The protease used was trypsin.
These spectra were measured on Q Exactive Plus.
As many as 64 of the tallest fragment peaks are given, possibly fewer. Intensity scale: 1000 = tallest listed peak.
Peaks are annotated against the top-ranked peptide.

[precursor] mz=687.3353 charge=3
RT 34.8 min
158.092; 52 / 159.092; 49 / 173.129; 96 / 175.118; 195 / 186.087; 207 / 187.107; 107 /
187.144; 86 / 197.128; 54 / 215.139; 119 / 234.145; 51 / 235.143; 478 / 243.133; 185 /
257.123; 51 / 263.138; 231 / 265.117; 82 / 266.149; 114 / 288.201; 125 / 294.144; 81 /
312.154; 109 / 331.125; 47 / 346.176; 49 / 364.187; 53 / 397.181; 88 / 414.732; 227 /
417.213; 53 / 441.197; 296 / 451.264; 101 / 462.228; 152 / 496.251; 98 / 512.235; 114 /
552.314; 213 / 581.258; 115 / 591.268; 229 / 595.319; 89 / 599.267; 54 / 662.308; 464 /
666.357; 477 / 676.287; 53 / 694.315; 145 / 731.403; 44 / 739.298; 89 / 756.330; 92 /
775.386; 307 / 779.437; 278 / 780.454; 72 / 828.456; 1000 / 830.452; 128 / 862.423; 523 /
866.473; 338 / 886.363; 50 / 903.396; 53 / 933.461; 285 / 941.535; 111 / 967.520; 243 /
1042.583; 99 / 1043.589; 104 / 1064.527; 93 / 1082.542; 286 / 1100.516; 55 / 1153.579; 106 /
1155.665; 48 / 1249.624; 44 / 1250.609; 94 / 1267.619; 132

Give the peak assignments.
175.118 -> y1, 288.201 -> y2, 451.264 -> y3, 552.314 -> y4, 666.357 -> y5, 779.437 -> y6, 866.473 -> y7, 967.520 -> y8, 1082.542 -> y9, 1153.579 -> y10, 1267.619 -> y11, 263.138 -> b2, 364.187 -> b3, 158.092 -> y1-NH3, 1064.527 -> y9-H2O, 1249.624 -> y11-H2O, 1250.609 -> y11-NH3, 346.176 -> b3-H2O, 417.213 -> b4-H2O, 676.287 -> b7-H2O, 235.143 -> a2, 331.125 -> int(AGSD)

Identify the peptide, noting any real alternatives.
1. VYTAGSDVNADTSLNTYIR 99%

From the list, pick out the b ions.
b2 and b3.

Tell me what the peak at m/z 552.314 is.
What appears at m/z 552.314 is y4, namely the last 4 residues (TYIR), charge 1+.

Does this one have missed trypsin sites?
Zero missed sites.

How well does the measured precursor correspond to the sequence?
m/z (calc) = 687.3359; error = -0.8 ppm.